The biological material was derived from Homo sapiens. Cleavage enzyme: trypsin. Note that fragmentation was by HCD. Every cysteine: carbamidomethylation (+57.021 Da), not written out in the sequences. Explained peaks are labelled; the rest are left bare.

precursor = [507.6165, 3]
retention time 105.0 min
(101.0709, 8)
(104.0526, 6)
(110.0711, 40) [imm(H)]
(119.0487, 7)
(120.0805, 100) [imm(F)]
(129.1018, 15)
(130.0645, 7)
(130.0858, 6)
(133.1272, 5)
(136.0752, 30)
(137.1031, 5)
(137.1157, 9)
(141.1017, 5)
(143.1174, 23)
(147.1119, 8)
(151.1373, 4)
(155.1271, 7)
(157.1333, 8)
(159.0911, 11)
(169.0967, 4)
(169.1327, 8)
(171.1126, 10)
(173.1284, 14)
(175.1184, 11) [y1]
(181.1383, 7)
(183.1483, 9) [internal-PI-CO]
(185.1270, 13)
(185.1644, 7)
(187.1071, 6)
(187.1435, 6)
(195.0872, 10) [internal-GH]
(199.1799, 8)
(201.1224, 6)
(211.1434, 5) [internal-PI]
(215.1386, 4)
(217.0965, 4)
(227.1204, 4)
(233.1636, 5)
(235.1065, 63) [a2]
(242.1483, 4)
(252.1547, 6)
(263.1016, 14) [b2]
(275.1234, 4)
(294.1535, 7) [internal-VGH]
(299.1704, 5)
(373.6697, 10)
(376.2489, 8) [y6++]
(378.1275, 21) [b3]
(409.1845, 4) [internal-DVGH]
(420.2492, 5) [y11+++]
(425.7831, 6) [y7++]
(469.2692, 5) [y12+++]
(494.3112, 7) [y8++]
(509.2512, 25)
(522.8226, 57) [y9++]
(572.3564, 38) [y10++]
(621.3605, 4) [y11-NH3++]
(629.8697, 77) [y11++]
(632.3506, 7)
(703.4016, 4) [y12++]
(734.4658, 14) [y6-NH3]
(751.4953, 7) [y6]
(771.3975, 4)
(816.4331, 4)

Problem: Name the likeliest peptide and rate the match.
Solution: N(+0.98)FDVGHVPIRLPR (confident)